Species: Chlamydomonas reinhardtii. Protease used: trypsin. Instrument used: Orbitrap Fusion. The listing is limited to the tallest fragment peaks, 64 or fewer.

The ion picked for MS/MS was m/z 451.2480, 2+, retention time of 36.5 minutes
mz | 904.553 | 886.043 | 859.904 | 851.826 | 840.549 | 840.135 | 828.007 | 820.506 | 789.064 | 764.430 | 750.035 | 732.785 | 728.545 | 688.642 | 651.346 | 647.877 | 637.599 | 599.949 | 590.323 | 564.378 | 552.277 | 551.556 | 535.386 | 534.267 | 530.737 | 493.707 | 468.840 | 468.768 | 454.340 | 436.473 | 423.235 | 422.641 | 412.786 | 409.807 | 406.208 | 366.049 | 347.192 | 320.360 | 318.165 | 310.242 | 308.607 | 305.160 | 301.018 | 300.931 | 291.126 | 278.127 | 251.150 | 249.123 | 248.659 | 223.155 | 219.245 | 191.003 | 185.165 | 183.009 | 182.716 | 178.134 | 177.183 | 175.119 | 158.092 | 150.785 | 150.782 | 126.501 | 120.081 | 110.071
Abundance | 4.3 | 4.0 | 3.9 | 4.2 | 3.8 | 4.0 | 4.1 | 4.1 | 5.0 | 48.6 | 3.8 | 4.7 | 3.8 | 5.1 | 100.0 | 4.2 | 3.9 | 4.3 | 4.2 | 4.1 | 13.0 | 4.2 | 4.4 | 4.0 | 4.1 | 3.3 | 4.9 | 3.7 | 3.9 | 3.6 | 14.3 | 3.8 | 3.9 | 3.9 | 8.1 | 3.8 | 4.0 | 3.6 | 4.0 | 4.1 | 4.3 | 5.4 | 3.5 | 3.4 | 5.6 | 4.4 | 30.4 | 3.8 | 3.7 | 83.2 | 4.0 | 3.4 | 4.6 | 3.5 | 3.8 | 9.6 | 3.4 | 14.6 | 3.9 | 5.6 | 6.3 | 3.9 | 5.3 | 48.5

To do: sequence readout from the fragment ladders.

The precursor appears at m/z 451.2480 with charge 2+; its neutral mass is 900.481 Da.

Beginning at water plus a proton (19.018), read the y ions from the C-terminus:
y1 175.119: +156.101 = R
y3 423.235: +248.116 = a gap, perhaps F + T
y4 552.277: +129.042 = E
y5 651.346: +99.069 = V
y6 764.430: +113.084 = L/I
Last y ion to whole peptide (MH+): 137.06 = H

From these steps alone: HLVE[gap 248.116]R. Each L may be isoleucine.

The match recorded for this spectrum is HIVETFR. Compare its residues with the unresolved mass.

TF weighs 248.116, for the gap of 248.116.
The peptide's calculated mass is 900.482 Da.

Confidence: confident
Peak annotations: 110.07 -> Imm-H; 120.08 -> Imm-F; 158.09 -> y1-NH3; 175.12 -> y1; 223.16 -> a2; 249.12 -> int. TF; 251.15 -> b2; 305.16 -> y2-NH3; 406.21 -> y3-NH3; 423.24 -> y3; 534.27 -> y4-H2O; 552.28 -> y4; 651.35 -> y5; 764.43 -> y6